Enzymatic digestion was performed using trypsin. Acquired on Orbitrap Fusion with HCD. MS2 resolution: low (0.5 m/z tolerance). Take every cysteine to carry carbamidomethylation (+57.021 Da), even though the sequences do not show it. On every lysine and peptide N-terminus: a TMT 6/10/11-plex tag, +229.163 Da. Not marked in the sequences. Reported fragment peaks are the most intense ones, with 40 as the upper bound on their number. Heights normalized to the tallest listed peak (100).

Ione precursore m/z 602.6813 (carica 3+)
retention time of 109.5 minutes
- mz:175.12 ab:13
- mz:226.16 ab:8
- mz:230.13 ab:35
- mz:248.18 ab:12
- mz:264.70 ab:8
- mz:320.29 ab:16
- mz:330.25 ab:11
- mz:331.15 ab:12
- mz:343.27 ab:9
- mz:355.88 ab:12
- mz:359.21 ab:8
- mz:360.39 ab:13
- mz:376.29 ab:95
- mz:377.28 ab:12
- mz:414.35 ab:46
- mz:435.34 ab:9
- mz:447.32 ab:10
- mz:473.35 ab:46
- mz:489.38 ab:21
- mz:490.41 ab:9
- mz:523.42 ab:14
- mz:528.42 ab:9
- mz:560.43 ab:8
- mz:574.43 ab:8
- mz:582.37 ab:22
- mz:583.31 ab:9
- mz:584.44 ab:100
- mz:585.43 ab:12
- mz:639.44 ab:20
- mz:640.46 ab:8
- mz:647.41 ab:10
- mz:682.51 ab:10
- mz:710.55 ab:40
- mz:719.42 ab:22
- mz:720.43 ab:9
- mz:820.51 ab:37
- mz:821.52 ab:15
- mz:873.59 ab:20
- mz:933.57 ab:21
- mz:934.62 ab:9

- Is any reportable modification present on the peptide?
  No modifications to list.

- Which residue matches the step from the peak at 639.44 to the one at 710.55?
  The separation is 71.11, consistent with alanine (A) at residue mass 71.04.

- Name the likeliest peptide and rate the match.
  LAPQAYLTHFFLR
Estimated probability: 0.99

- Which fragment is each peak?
  y(1): 175.12
y(3): 435.34
y(4): 582.37
y(5): 719.42
y(6): 820.51
y(7): 933.57
y(9)²⁺: 584.44
b(1): 343.27
b(2): 414.35
b(4): 639.44
b(5): 710.55
b(5)²⁺: 355.88
b(6): 873.59
a(5): 682.51
y(5)²⁺ or y(8)-H2O³⁺: 360.39
y(4) M+1: 583.31
b(4) M+1: 640.46
y(5) M+1: 720.43
y(6) M+1: 821.52
y(7) M+1: 934.62